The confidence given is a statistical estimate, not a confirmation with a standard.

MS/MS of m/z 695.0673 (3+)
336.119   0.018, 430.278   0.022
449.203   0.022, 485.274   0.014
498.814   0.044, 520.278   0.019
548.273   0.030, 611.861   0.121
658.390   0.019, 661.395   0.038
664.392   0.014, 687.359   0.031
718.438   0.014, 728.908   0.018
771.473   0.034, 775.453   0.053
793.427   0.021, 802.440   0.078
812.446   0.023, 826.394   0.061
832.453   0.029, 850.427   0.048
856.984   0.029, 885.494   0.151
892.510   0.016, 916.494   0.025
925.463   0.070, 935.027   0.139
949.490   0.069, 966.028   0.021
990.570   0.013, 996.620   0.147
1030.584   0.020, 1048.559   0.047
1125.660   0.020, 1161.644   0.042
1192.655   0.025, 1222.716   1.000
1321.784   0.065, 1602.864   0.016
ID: TLVGYDLVPEPKIIDAALR (99%)
Modifications: none
Molecular formula: C96H159N23O28
Precursor mass error: +3.6 ppm
Share of listed intensity explained: 72%
Source protein: Cytochrome c oxidase subunit 5A, mitochondrial (Cox5a, P12787)
Location: 72-90
Taxon: Mus musculus
Peptide ends: one end was not made by the enzyme
Marked peaks:
  1222.72 y11
  885.49 y16++
  996.62 y9
  935.03 y17++
  611.86 y11++
  1321.78 y12
  775.45 y14++
  498.81 y9++
  661.40 y12++
  771.47 y7
  856.98 y15++
  449.20 internal GYDL
  430.28 y4
  1125.66 y10
  658.39 y6
  336.12 internal GYD

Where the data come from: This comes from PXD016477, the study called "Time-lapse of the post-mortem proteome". Sample source (organism): Mus musculus. Enzymatic digestion was performed using trypsin. For these measurements the instrument was Q Exactive.